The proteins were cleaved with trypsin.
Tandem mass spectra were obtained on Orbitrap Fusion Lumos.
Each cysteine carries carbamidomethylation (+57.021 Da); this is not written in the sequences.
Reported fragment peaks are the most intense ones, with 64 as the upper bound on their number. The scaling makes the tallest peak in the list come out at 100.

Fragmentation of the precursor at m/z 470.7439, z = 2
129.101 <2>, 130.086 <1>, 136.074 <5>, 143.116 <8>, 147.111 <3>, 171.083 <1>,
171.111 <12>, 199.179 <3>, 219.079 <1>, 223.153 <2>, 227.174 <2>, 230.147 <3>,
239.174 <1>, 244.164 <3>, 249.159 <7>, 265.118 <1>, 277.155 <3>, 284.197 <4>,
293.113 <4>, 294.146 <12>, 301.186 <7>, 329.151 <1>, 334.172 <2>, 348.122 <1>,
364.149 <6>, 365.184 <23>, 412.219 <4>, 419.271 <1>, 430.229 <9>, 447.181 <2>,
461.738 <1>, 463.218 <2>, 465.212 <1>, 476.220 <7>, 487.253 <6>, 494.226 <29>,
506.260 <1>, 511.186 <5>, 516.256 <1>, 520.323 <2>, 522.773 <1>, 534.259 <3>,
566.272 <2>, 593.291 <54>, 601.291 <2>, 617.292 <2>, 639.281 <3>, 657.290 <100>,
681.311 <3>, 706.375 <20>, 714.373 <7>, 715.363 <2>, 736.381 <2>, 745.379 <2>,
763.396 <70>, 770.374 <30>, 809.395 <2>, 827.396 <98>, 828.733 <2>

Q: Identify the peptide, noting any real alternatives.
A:
* LGIEMSYK (90%)

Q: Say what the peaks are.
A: 129.101 (y1-H2O); 130.086 (y1-NH3); 136.074 (immonium Y); 143.116 (a2); 147.111 (y1); 171.111 (b2); 219.079 (MS internal); 284.197 (b3); 329.151 (y5++); 348.122 (EMS internal); 461.738 (parent-H2O++); 511.186 (EMSY internal); 639.281 (y5-H2O); 657.290 (y5); 770.374 (y6); 827.396 (y7)

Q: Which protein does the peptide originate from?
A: Protein virilizer (vir, Q9W1R5), residues 852 to 859.

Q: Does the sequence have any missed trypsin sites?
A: There are none.

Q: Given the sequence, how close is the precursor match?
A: By calculation the m/z is 470.7441, which means an error of -0.3 ppm.